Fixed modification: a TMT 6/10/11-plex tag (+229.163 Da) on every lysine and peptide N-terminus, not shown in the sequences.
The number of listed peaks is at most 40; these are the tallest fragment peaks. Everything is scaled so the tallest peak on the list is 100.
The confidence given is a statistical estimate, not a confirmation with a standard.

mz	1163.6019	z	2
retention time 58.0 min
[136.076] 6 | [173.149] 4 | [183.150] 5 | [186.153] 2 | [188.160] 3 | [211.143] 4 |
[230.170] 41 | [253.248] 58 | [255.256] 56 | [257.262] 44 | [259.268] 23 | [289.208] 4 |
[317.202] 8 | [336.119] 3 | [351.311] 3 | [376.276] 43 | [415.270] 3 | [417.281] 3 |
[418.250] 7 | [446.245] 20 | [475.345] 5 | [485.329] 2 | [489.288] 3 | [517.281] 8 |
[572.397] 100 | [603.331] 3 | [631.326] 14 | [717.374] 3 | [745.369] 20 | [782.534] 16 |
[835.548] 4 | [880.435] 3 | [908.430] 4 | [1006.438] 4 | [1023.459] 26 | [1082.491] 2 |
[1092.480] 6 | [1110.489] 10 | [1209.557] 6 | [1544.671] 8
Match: SEANNYDSVYGDPIPVK
Confidence: 0.99
Modified residues: only the fixed ones
Monoisotopic mass: 2325.1894 Da
Precursor mass error: -0.1 ppm
Explained intensity: 65%
Backbone bonds with an ion: 13 of 16
From protein: Proteasome subunit alpha type (KIW84_012258, A0A9D5BHA0)
Residues: 117-133
Taxon: Pisum sativum
Precursor neutral mass: 2325.189 Da
Peaks accounted for:
| m/z | ion |
|---|---|
| 136.076 | imm Y |
| 183.150 | internal-PI-CO |
| 211.143 | internal-PI |
| 230.170 | intact tag |
| 289.208 | a1 |
| 317.202 | b1 |
| 336.119 | internal-YGD |
| 376.276 | y1 |
| 418.250 | a2 |
| 446.245 | b2 |
| 475.345 | y2 |
| 489.288 | a3 |
| 517.281 | b3 |
| 572.397 | y3 |
| 603.331 | a4 |
| 631.326 | b4 |
| 717.374 | a5 |
| 745.369 | b5 |
| 782.534 | y5 |
| 880.435 | a6 |
| 908.430 | b6 |
| 1006.438 | b7-NH3 |
| 1023.459 | b7 |
| 1082.491 | a8 |
| 1092.480 | b8-H2O |
| 1110.489 | b8 |
| 1209.557 | b9 |
| 1544.671 | b12 |

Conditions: The sample derives from Lathyrus oleraceus subsp. oleraceus. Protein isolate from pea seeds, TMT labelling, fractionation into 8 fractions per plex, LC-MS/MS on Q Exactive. Sample conditions: material: seed protein isolate. The enzyme used for digestion was trypsin. Mass spectrometer: Q Exactive.